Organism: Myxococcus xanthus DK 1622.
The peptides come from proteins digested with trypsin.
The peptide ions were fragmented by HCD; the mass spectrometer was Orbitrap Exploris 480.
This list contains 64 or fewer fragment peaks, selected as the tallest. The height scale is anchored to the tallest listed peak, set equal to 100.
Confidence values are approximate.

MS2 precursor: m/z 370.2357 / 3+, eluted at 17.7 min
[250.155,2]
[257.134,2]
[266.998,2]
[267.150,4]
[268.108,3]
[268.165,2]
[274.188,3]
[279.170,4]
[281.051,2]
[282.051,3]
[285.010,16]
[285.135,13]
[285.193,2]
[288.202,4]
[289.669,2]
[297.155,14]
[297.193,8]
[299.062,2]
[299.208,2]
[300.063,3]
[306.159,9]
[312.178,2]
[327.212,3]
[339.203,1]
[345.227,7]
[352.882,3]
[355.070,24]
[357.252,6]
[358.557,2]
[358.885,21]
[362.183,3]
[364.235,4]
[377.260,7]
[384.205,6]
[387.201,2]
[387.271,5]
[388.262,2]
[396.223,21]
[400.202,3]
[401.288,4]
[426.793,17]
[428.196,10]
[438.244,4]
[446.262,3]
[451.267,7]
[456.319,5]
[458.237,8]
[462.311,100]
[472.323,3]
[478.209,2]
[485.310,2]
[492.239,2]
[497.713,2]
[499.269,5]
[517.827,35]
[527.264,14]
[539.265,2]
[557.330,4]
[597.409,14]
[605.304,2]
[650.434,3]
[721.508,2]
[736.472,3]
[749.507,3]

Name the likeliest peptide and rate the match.
GQAVRPLLVR (near certain, 99%)

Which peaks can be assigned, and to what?
274.188	y2
299.208	y5++
327.212	int AVR
364.235	prec-H2O+++
377.260	y6++
387.271	y3
426.793	y7++
462.311	y8++
517.827	y9-NH3++
597.409	y5

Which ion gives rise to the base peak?
The ion y8++ gives the peak at m/z 462.311; it corresponds to the last 8 residues (AVRPLLVR), charge 2+.

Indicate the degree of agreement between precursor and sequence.
Since the calculated m/z is 370.2365, the error works out to -2.2 ppm.